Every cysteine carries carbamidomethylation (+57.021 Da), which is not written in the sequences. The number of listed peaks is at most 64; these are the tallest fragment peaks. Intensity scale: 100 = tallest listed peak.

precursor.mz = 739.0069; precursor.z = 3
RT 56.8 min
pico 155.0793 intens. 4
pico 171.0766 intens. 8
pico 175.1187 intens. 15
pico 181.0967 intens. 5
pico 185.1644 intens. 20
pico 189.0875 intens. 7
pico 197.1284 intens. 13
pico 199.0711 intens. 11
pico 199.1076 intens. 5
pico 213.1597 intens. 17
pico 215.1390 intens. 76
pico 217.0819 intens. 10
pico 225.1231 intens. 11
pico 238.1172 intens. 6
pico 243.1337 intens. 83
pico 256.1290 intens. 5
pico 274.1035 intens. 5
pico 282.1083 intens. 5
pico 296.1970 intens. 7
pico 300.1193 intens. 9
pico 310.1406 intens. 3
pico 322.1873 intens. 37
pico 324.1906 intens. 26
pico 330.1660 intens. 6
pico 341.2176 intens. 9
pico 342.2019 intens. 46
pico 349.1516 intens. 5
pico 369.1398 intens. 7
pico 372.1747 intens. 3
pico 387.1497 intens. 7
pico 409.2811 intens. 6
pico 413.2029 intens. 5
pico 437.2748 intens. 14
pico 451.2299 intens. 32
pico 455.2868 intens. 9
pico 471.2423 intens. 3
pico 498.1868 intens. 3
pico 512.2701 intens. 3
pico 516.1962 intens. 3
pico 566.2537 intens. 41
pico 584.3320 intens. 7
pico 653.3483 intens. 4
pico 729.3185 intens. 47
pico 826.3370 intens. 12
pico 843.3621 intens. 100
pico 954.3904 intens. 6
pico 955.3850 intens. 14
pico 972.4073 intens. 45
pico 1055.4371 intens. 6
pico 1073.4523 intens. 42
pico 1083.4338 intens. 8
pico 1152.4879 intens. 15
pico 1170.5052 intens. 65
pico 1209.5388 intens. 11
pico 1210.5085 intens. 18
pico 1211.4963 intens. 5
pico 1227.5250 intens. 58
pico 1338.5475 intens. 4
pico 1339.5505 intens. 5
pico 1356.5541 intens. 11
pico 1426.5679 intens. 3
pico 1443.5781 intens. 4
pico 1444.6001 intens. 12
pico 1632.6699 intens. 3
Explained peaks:
- 171.0766: int(ST-18)
- 175.1187: y1
- 181.0967: int(PT-18)
- 185.1644: int(IV-28)
- 189.0875: int(ST)
- 199.0711: int(ES-18)
- 199.1076: int(PT)
- 213.1597: int(IV)
- 215.1390: a2
- 217.0819: int(ES)
- 225.1231: b2-18
- 238.1172: int(GPT-18)
- 243.1337: b2
- 256.1290: int(GPT)
- 274.1035: int(SEG)
- 322.1873: y2
- 324.1906: b3-18
- 330.1660: int(IES)
- 342.2019: b3
- 437.2748: b4-18
- 451.2299: y3
- 455.2868: b4
- 566.2537: y4
- 584.3320: b5
- 653.3483: b6-18
- 729.3185: y5
- 826.3370: y6-17
- 843.3621: y6
- 954.3904: y7-18
- 955.3850: y7-17
- 972.4073: y7
- 1055.4371: y8-18
- 1073.4523: y8
- 1152.4879: y9-18
- 1170.5052: y9
- 1210.5085: y10-17
- 1227.5250: y10
- 1338.5475: y11-18
- 1339.5505: y11-17
- 1426.5679: y12-17
Top candidate: EIVIESTSEGPTENYDEFR
Probability correct: 99%
Runners-up: n/a
Molecular formula: C95H143N23O38 | Calculated mass: 2213.9964 Da | Precursor error: +1.1 ppm | Bond coverage: 14 of 18 | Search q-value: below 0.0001

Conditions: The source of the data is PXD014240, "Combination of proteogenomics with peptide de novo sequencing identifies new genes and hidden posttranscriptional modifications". The sample analysed here came from Sordaria macrospora. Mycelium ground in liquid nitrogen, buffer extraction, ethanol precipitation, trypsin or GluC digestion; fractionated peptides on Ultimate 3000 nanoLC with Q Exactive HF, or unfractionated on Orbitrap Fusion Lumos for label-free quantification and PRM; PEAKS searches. Cleaved with trypsin.